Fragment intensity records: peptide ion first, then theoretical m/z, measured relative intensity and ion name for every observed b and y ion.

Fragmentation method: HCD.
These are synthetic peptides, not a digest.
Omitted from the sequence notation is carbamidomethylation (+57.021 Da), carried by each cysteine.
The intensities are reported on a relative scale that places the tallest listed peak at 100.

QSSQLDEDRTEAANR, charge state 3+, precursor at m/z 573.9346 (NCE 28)
175.119 2 y(1)
216.098 15 b(2)
303.130 8 b(3)
360.199 2 y(3)
409.217 11 y(7)++
431.236 7 y(4)
466.731 19 y(8)++
531.252 36 y(9)++
560.279 3 y(5)
588.766 100 y(10)++
645.308 83 y(11)++
661.326 4 y(6)
709.337 16 y(12)++
752.853 56 y(13)++
796.369 28 y(14)++

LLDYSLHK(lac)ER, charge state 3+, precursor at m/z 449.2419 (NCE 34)
175.119 46 y(1)
227.175 10 b(2)
304.162 16 y(2)
321.172 54 y(4)++
342.202 2 b(3)
377.714 9 y(5)++
421.230 22 y(6)++
421.724 8 b(7)++
502.762 22 y(7)++
504.278 56 y(3)
560.275 22 y(8)++
616.817 6 y(9)++
641.337 100 y(4)
754.421 37 y(5)
841.453 71 y(6)
842.441 30 b(7)
1004.516 14 y(7)
1119.543 13 y(8)

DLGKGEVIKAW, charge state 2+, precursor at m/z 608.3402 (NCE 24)
205.097 21 y(1)
229.118 11 b(2)
276.134 52 y(2)
286.140 5 b(3)
404.229 30 y(3)
414.235 9 b(4)
465.774 10 y(8)++
470.777 10 b(9)++
471.256 6 b(5)
494.285 44 y(9)++
506.295 100 b(10)++
517.313 11 y(4)
550.827 50 y(10)++
616.382 8 y(5)
699.367 17 b(7)
745.424 4 y(6)
802.446 32 y(7)
812.451 42 b(8)
940.546 31 b(9)
987.562 8 y(9)
1011.583 8 b(10)

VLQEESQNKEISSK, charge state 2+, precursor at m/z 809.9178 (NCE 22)
234.145 13 y(2)
321.177 60 y(3)
341.218 13 b(3)
434.261 43 y(4)
470.261 10 b(4)
563.304 13 y(5)
593.291 10 b(10)++
599.304 13 b(5)
703.842 100 y(12)++
760.384 33 y(13)++
805.441 10 y(7)
1020.532 40 y(9)
1149.575 17 y(10)
1185.575 13 b(10)
1278.617 30 y(11)
1298.659 40 b(11)
1385.691 17 b(12)